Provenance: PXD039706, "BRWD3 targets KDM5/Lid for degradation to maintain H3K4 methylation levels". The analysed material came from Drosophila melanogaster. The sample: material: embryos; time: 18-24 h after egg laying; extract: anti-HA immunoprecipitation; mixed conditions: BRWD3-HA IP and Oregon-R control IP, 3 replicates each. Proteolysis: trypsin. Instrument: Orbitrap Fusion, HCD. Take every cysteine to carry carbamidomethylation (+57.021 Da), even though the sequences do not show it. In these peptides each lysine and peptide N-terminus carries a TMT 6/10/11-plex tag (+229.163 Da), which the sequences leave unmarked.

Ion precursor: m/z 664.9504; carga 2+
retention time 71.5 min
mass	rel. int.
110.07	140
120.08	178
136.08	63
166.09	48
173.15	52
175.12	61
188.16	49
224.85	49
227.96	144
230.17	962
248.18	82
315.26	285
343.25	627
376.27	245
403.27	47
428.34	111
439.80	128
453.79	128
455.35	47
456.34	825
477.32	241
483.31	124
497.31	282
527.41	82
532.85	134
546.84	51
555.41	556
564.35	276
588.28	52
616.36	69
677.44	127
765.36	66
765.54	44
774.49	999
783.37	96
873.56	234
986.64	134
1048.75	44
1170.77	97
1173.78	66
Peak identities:
| m/z | ion |
|---|---|
| 376.27 | y1 +K |
| 477.32 | y2 +T |
| 564.35 | y3 +S |
| 677.44 | y4 +L |
| 774.49 | y5 +P |
| 873.56 | y6 +V |
| 986.64 | y7 +I |
| 343.25 | b1 +L |
| 456.34 | b2 +I |
| 555.41 | b3 +V |
| 765.54 | b5 +PL |
| 315.26 | a1 |
| 428.34 | a2 |
| 527.41 | a3 |
| 230.17 | intact tag |
ID: LIVPLSTK
Assignment confidence: secure
Mods: only the fixed ones
Chemical formula: C57[13C]8H115N11[15N]2O15
Protein: Protein MAK16 homolog (Rbm13, Q9W3B2)
Residues: 132-139
Taxon: Drosophila melanogaster
Observed mass: 1327.886 Da
Stretches of unproven order: none